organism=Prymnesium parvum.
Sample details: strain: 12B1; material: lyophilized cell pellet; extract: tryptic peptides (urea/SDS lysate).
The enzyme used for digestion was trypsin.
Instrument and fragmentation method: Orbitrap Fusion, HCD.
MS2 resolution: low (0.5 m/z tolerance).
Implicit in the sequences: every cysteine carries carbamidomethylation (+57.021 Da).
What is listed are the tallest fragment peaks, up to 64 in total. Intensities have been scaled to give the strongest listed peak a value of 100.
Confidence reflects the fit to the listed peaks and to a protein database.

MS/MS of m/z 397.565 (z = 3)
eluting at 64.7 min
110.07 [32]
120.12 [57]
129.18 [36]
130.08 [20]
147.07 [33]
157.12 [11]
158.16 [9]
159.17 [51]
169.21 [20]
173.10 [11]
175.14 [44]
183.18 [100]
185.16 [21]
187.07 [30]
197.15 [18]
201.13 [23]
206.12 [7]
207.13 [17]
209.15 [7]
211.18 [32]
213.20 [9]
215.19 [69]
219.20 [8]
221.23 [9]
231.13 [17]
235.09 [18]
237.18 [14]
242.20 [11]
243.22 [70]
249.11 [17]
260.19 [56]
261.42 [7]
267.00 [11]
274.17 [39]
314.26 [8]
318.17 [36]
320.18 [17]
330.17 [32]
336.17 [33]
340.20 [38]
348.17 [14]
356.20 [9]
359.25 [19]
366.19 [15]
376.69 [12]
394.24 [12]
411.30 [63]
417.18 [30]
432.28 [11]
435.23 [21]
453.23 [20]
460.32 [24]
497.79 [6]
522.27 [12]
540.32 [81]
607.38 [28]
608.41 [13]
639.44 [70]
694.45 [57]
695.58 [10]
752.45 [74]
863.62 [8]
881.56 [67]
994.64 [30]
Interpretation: VPLELVEHVR [almost certain]
Modified residues: none | Monoisotopic mass: 1189.6819 Da | Share of listed intensity explained: 35% | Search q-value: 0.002 | Protein: pyridoxal 5'-phosphate synthase (glutamine hydrolyzing) (AB1Y20_006409, A0AB34J3V0) | Location: 458-467 | Precursor neutral mass: 1189.673 Da
Interpreted peaks:
110.07 [32] <imm H>
120.12 [57] <unknown>
129.18 [36] <unknown>
130.08 [20] <unknown>
147.07 [33] <unknown>
157.12 [11] <y1-H2O>
158.16 [9] <unknown>
159.17 [51] <unknown>
169.21 [20] <a2>
173.10 [11] <unknown>
175.14 [44] <y1>
183.18 [100] <unknown>
185.16 [21] <unknown>
187.07 [30] <unknown>
197.15 [18] <b2>
201.13 [23] <unknown>
206.12 [7] <y3++>
207.13 [17] <unknown>
209.15 [7] <unknown>
211.18 [32] <unknown>
213.20 [9] <unknown>
215.19 [69] <unknown>
219.20 [8] <unknown>
221.23 [9] <unknown>
231.13 [17] <unknown>
235.09 [18] <unknown>
237.18 [14] <unknown>
242.20 [11] <unknown>
243.22 [70] <unknown>
249.11 [17] <unknown>
260.19 [56] <unknown>
261.42 [7] <unknown>
267.00 [11] <unknown>
274.17 [39] <y2>
314.26 [8] <unknown>
318.17 [36] <unknown>
320.18 [17] <y5++>
330.17 [32] <unknown>
336.17 [33] <unknown>
340.20 [38] <unknown>
348.17 [14] <unknown>
356.20 [9] <unknown>
359.25 [19] <unknown>
366.19 [15] <unknown>
376.69 [12] <y6++>
394.24 [12] <y3-NH3>
411.30 [63] <y3>
417.18 [30] <unknown>
432.28 [11] <y7-H2O++>
435.23 [21] <unknown>
453.23 [20] <unknown>
460.32 [24] <unknown>
497.79 [6] <y8++>
522.27 [12] <y4-H2O>
540.32 [81] <y4>
607.38 [28] <unknown>
608.41 [13] <unknown>
639.44 [70] <y5>
694.45 [57] <unknown>
695.58 [10] <unknown>
752.45 [74] <y6>
863.62 [8] <unknown>
881.56 [67] <y7>
994.64 [30] <y8>